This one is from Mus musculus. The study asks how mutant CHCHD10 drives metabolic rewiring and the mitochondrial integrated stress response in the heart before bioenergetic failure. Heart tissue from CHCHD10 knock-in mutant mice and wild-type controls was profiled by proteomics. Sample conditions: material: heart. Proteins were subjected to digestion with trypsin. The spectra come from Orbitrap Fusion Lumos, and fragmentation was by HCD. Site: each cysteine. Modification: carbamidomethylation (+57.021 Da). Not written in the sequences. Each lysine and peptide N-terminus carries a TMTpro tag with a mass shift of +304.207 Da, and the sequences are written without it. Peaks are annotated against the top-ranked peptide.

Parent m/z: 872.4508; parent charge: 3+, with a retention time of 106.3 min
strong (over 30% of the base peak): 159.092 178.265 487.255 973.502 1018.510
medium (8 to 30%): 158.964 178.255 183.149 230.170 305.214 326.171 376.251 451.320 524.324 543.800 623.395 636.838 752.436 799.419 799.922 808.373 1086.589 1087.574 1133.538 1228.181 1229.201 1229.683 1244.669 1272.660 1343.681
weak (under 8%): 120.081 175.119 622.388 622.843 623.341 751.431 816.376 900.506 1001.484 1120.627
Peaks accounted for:
imm F: 120.08
imm W: 159.09
y1: 175.12
whole tag: 305.21
PLD internal: 326.17
b7 2+: 487.26
b8 2+: 543.80
b9 2+: 636.84
b12 2+: 799.42
b12 2+ iso1: 799.92
y6: 808.37
b7: 973.50
y8-NH3: 1001.48
y8: 1018.51
b8: 1086.59
y9: 1133.54
a9: 1244.67
b9: 1272.66
y11: 1343.68
Assignment: DRGGPADIWPLDPLNGEWFR
Confidence in the match: 90%
Mods: only the fixed ones; Elemental formula: C114[13C]7H176N30[15N]2O33; Precursor mass error: +2.0 ppm; Intensity explained: 63%; Bond coverage: 7 of 19; Protein: N-acylethanolamine-hydrolyzing acid amidase (Naaa, Q9D7V9); Protein positions: 269-288; Protein's organism: Mus musculus; Precursor neutral mass: 2614.331 Da; Residues the ladder does not order: D1-D7, P10-L11, P13-L14, N15-F19